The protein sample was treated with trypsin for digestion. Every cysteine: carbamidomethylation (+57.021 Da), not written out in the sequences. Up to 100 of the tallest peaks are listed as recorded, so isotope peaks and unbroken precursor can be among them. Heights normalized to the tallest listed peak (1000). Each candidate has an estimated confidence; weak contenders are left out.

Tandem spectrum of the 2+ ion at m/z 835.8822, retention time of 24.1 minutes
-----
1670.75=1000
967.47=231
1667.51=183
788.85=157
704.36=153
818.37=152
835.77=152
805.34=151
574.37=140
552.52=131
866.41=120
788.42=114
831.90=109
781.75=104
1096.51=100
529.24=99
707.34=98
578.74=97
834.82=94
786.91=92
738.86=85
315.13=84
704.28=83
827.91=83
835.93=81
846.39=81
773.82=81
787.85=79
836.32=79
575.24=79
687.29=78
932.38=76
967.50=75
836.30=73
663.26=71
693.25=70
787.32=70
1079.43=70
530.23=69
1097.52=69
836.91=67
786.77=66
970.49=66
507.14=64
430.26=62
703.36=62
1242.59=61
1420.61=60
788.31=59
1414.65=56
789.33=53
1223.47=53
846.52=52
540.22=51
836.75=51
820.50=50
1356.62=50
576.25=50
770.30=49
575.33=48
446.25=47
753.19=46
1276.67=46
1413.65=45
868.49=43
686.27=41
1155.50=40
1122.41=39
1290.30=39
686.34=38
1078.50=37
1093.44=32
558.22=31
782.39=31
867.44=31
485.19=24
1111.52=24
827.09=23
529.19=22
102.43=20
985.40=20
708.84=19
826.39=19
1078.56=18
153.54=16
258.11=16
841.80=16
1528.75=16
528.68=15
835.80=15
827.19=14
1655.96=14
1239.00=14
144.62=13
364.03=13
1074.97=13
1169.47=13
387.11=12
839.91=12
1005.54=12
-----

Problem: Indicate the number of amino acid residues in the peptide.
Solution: 15 amino acid residues.

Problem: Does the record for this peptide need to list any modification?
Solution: No, none to report.

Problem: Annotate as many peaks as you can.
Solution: 430.26 y4, 703.36 y7, 866.41 y8, 967.47 y9, 1096.51 y10, 1356.62 y12, 1413.65 y13, 707.34 y13(2+), 258.11 b2, 315.13 b3, 575.24 b5, 704.28 b6, 805.34 b7, 686.34 y7-NH3, 1078.50 y10-H2O, 558.22 b5-NH3, 686.27 b6-H2O, 787.32 b7-H2O, 788.31 b7-NH3, 1079.43 b9-H2O, 1223.47 b11-H2O, 1420.61 b13-NH3, 1670.75 prec, 1097.52 y10 iso1, 1414.65 y13 iso1

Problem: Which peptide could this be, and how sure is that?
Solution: EQGPYETYEGSPVSK
Probability correct: 0.99
Next best: none close

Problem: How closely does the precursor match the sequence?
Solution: The calculated value is m/z 835.8808, and the resulting error is +1.6 ppm.

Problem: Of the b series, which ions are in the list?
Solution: b2, b3, b5, b6 and b7.

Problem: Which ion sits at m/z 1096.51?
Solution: What appears at m/z 1096.51 is y10, namely the last 10 residues (ETYEGSPVSK), charge 1+.

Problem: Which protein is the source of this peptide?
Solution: Ribonucleoside-diphosphate reductase large subunit (RRM1, P23921), residues 549 to 563.